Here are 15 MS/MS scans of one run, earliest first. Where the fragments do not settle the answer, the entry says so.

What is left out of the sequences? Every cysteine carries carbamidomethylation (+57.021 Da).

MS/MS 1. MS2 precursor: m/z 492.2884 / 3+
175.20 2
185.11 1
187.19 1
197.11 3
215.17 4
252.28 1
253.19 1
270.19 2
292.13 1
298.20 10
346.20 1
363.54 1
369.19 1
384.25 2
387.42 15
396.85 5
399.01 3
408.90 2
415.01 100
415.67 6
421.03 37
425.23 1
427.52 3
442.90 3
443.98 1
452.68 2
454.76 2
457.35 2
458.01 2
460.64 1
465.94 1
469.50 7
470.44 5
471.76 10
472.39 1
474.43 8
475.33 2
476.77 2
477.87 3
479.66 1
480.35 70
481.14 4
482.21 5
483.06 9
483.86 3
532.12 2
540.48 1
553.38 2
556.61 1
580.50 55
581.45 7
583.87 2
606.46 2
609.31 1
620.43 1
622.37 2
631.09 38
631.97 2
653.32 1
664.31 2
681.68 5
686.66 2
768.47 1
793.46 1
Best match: unidentified
Neutral mass: 1473.843 Da

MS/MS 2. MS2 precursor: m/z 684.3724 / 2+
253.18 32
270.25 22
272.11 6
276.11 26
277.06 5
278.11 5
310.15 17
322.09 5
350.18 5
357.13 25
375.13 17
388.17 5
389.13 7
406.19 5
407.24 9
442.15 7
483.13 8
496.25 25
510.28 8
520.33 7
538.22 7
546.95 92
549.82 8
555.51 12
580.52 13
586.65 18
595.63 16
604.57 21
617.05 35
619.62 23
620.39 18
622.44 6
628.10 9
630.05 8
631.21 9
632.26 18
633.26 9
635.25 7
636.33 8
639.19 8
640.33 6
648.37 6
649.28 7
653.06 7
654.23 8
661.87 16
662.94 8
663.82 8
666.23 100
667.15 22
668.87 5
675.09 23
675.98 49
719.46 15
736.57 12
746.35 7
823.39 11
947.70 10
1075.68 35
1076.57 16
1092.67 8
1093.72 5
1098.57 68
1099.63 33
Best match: LRPVRNPMKPC (confidence 85%); or something else (confidence 15%)
Calculated monoisotopic mass: 1366.7326 Da | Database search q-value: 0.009 | Neutral mass: 1366.730 Da | Order not fixed by the main ion series: P3-R5, P7-K9
Explained peaks: [(253.18, "b2-NH3"), (270.25, "b2"), (276.11, "y2"), (350.18, "b3-NH3"), (546.95, "b9^2"), (549.82, "y9^2"), (595.63, "b10^2"), (622.44, "b5"), (628.10, "y10^2"), (632.26, "y5"), (633.26, "y5 isotope"), (719.46, "b6-NH3"), (736.57, "b6"), (746.35, "y6"), (1075.68, "b9-NH3"), (1076.57, "b9-NH3 isotope"), (1092.67, "b9"), (1093.72, "b9 isotope"), (1098.57, "y9"), (1099.63, "y9 isotope")]

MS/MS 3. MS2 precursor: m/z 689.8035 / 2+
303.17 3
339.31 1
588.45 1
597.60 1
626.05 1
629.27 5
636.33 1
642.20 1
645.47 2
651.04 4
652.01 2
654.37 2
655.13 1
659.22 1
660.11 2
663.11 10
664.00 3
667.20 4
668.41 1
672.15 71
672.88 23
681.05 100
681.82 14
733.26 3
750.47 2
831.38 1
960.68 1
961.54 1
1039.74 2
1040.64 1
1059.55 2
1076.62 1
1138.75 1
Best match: not identified
Neutral mass: 1377.592 Da

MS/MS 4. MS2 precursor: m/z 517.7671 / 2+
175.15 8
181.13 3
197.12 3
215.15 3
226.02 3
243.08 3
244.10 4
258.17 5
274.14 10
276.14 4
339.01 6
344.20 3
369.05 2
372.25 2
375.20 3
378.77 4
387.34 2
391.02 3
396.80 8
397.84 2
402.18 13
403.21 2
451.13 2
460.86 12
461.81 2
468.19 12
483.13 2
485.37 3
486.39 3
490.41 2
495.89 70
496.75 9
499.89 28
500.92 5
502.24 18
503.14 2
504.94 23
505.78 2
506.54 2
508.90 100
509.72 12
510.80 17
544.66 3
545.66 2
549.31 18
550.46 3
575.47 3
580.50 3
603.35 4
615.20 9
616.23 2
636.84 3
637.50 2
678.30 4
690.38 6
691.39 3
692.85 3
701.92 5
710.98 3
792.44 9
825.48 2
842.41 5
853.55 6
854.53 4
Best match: EINEFQVR (confidence 98%)
Calculated monoisotopic mass: 1033.5193 Da | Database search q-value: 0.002 | Neutral mass: 1033.520 Da | Order not fixed by the main ion series: E1-I2
Explained peaks: [(175.15, "y1"), (215.15, "a2"), (243.08, "b2"), (274.14, "y2"), (396.80, "y6^2"), (402.18, "y3"), (403.21, "y3 isotope"), (468.19, "b4-H2O"), (508.90, "prec-H2O^2"), (549.31, "y4"), (550.46, "y4 isotope"), (615.20, "b5-H2O"), (678.30, "y5"), (792.44, "y6"), (842.41, "b7-H2O")]

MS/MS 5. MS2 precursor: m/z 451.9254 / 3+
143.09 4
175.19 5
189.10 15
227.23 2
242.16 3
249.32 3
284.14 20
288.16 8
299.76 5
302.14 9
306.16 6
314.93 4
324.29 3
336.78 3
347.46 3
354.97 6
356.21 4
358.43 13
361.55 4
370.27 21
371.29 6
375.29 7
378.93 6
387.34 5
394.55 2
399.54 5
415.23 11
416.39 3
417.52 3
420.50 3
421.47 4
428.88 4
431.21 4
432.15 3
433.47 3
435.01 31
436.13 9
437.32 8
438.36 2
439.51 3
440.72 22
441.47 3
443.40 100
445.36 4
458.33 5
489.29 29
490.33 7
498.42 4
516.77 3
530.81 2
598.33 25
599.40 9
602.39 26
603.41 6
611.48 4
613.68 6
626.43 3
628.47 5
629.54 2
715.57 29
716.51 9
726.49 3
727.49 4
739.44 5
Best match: KRTELQYFLR (confidence 98%)
Calculated monoisotopic mass: 1352.7565 Da | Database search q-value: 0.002 | Neutral mass: 1352.754 Da | Order not fixed by the main ion series: K1-L5
Explained peaks: [(175.19, "y1"), (288.16, "y2"), (435.01, "y3"), (436.13, "y3 isotope"), (598.33, "y4"), (599.40, "y4 isotope"), (628.47, "b5"), (629.54, "b5 isotope"), (726.49, "y5")]

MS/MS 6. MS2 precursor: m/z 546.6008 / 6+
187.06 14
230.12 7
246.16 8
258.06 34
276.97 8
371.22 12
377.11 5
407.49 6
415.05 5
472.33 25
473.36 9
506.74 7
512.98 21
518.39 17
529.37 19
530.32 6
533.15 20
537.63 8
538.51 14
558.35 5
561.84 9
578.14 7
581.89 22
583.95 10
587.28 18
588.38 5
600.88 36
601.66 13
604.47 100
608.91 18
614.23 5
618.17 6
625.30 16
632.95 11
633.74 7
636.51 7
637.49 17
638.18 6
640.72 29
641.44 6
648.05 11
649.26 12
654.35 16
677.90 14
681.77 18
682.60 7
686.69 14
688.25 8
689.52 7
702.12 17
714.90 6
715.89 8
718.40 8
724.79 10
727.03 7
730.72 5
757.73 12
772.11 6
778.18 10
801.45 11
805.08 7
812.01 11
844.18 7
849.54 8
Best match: none found
Neutral mass: 3273.561 Da

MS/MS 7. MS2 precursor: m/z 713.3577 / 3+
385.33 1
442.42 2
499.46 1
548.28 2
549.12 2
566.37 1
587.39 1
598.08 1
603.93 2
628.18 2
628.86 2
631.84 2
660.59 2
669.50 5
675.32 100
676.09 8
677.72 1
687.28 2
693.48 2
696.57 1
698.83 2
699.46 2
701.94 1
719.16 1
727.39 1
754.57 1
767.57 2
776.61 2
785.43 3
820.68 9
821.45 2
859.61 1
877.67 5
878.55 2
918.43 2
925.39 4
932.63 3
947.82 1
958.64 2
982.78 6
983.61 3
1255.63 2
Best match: DLRNPMRPPEFPTPWER (confidence 99%)
Calculated monoisotopic mass: 2137.0527 Da | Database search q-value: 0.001 | Neutral mass: 2137.051 Da | Order not fixed by the main ion series: L2-R3, P5-R7, P8-E10, P12-T13, P14-E16
Explained peaks: [(442.42, "b7^2"), (675.32, "y16^3"), (776.61, "b13^2"), (785.43, "y6"), (820.68, "y13^2"), (877.67, "y14^2"), (932.63, "y7"), (982.78, "b16^2")]

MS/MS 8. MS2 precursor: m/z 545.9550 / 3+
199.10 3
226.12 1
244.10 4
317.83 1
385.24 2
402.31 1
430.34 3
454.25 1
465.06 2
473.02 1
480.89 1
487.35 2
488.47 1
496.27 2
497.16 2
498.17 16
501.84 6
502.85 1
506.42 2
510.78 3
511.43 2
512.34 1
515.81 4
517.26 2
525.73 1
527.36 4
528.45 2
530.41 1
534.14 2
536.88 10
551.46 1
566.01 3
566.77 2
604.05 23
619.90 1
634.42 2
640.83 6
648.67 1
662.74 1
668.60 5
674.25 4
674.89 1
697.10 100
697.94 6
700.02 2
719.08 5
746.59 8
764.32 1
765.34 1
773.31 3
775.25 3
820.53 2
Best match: SGVWDATLFADLGKR (confidence 85%); or something else (confidence 15%)
Calculated monoisotopic mass: 1634.8417 Da | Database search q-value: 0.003 | Neutral mass: 1634.843 Da | Order not fixed by the main ion series: D5-A6, T7-R15
Explained peaks: [(244.10, "b3"), (430.34, "b4"), (465.06, "y12^3"), (498.17, "y13^3"), (501.84, "y9-H2O^2"), (510.78, "y9^2"), (515.81, "b10-H2O^2"), (527.36, "b5-H2O"), (604.05, "y11^2"), (697.10, "y12^2"), (746.59, "y13^2"), (775.25, "y14^2")]

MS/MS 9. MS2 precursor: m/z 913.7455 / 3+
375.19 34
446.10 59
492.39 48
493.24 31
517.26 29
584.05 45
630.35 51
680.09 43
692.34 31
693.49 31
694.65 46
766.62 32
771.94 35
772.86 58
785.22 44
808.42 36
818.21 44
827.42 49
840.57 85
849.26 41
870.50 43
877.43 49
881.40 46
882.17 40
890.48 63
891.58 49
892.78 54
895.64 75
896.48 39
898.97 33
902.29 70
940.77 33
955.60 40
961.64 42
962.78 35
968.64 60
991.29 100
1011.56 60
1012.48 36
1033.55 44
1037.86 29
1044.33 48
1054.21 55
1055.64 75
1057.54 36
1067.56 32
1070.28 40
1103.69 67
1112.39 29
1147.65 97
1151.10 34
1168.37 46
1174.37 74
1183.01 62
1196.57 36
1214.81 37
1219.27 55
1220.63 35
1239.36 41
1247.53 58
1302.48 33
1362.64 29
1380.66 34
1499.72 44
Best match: no peptide assigned
Neutral mass: 2738.215 Da

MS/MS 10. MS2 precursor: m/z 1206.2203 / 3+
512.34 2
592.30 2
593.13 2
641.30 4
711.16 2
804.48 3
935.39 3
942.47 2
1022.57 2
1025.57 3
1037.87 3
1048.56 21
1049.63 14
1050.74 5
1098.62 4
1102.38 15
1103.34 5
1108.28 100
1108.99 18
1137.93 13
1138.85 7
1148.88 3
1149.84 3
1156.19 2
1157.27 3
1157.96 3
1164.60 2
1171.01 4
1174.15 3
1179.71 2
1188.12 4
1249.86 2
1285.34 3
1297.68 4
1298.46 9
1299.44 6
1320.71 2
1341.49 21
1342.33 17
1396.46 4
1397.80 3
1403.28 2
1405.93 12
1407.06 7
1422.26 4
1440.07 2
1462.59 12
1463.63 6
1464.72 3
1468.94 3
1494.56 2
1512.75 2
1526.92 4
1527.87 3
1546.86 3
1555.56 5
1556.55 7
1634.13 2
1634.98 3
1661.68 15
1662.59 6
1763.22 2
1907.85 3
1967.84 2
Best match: no peptide assigned
Neutral mass: 3615.639 Da

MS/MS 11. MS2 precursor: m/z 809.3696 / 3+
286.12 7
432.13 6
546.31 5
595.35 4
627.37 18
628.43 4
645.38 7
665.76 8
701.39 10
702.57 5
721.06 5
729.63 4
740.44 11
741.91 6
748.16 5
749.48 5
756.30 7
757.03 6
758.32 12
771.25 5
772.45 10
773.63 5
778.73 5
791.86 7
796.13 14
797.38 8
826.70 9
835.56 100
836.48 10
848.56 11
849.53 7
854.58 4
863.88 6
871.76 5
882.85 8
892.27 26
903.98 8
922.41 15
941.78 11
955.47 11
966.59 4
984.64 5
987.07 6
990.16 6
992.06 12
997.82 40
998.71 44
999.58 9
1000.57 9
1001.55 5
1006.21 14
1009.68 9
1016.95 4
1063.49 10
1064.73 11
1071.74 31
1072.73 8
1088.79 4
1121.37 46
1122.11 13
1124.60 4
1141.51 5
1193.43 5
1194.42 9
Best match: no reliable match
Neutral mass: 2425.087 Da

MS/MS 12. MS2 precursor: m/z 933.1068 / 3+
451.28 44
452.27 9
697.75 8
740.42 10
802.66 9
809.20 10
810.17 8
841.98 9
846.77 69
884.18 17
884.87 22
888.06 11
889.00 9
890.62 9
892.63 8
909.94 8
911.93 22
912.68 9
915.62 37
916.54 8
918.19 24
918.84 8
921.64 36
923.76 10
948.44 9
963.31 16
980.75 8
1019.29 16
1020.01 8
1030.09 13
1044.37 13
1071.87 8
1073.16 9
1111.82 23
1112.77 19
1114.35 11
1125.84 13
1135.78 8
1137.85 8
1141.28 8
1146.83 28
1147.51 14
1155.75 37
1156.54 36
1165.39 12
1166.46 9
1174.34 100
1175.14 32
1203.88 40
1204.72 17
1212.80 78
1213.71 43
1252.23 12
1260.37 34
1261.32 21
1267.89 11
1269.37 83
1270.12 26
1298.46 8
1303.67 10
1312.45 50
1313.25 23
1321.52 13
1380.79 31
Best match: unknown
Neutral mass: 2796.299 Da

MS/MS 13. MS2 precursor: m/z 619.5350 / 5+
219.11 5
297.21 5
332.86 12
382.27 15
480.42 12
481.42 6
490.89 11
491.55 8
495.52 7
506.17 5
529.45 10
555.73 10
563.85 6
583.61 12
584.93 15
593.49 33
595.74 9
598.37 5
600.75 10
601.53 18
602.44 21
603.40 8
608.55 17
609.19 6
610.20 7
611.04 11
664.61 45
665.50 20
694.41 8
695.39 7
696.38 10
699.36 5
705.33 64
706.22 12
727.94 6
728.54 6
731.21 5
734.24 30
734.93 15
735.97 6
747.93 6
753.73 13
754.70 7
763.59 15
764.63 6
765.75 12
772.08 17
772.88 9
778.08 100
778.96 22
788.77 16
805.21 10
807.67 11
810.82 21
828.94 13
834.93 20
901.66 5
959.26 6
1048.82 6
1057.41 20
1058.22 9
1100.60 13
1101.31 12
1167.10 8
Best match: no peptide assigned
Neutral mass: 3092.639 Da

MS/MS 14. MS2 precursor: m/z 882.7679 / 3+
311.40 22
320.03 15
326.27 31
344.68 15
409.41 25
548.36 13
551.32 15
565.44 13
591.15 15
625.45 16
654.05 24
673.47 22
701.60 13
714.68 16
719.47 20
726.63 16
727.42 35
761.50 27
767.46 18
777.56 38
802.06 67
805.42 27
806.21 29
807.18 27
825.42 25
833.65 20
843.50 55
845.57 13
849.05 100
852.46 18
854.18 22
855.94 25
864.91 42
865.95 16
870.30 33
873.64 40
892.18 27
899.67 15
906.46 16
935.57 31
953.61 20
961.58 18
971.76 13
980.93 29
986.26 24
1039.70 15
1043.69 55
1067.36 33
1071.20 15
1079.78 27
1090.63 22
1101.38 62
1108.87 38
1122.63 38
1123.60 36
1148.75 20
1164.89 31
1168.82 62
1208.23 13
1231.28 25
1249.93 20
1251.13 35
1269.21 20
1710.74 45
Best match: no peptide assigned
Neutral mass: 2645.282 Da

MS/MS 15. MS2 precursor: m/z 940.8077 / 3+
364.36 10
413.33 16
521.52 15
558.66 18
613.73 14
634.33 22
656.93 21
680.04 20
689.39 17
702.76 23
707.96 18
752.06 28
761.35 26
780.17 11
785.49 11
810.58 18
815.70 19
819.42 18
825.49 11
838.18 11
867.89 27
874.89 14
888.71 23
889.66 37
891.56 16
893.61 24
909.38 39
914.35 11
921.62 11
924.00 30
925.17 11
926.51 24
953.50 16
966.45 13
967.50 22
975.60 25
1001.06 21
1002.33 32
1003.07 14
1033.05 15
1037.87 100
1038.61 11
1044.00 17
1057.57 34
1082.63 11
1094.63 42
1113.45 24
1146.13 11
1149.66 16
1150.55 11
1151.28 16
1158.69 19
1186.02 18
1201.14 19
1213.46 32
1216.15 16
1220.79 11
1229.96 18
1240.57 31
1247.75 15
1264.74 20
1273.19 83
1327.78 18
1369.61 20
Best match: RGQTKQSQGAM(+15.99)IAECGVLLTEGNLSR (confidence 50%); or something else (confidence 50%)
Neutral mass: 2819.401 Da
Explained peaks: [(752.06, "b14^2"), (889.66, "y8"), (914.35, "b8"), (953.50, "b9-H2O"), (966.45, "b18^2"), (1002.33, "y9"), (1158.69, "y11"), (1240.57, "y23^2")]

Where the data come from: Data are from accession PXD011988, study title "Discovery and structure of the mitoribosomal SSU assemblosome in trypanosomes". The sample comes from Trypanosoma brucei brucei TREU927. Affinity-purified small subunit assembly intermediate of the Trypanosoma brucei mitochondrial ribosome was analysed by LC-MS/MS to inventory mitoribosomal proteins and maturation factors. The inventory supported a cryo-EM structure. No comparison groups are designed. Experimental condition: strain: TREU927; material: affinity-purified mitoribosomal small subunit assembly intermediate. enzyme=trypsin. Instrument: LTQ Orbitrap Elite. Low-resolution MS/MS; allow 0.5 m/z on fragment masses.